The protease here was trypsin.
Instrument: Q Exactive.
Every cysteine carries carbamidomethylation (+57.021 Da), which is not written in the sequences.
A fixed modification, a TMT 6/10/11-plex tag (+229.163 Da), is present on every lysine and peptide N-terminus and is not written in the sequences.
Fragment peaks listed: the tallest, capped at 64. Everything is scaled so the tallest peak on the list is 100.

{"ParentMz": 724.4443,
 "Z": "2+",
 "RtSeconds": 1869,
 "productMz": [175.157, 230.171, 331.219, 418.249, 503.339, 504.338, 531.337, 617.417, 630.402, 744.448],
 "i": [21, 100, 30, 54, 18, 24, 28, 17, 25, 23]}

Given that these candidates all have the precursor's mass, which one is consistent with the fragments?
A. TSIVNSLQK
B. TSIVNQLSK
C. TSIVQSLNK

Candidate A: TSIVNSLQK. Match counts for b and y ions: 7 for A, 5 for B and 4 for C.

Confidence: firm
Interpreted peaks:
ion	m/z
y_2 +QK	504.338
y_3 +L	617.417
b_1 +T	331.219
b_2 +S	418.249
b_3 +I	531.337
b_4 +V	630.402
b_5 +N	744.448
a_3	503.339
cleaved tag	230.171